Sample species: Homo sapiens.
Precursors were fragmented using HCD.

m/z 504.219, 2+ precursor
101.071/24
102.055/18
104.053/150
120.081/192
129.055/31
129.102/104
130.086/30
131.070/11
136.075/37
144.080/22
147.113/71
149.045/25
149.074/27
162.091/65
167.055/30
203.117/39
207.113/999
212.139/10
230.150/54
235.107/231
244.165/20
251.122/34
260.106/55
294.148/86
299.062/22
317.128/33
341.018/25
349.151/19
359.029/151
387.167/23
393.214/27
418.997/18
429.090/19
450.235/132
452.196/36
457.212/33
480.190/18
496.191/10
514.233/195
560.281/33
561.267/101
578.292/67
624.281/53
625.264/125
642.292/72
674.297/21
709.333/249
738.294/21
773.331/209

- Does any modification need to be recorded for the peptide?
  Yes, namely oxidation on M7.

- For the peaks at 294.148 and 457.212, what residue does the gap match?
  Peak-to-peak difference 163.064; matches tyrosine (Y), residue mass 163.063.

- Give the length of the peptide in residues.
  It has 8 residues.

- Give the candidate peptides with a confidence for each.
  1) SFMQGYM(ox)K: 99%

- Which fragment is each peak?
  147.113 y1
294.148 y2
457.212 y3
514.233 y4
642.292 y5
773.331 y6
387.167 y6 2+
235.107 b2
129.102 y1-H2O
130.086 y1-NH3
230.150 y2-CH4SO
393.214 y3-CH4SO
450.235 y4-CH4SO
578.292 y5-CH4SO
625.264 y5-NH3
709.333 y6-CH4SO
207.113 a2
260.106 int. MQ
317.128 int. MQG
349.151 int. QGY
480.190 int. MQGY
101.071 Q immonium
104.053 M immonium
120.081 F immonium
136.075 Y immonium

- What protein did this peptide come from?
  Apolipoprotein C-III (APOC3, P02656), residues 30 to 37.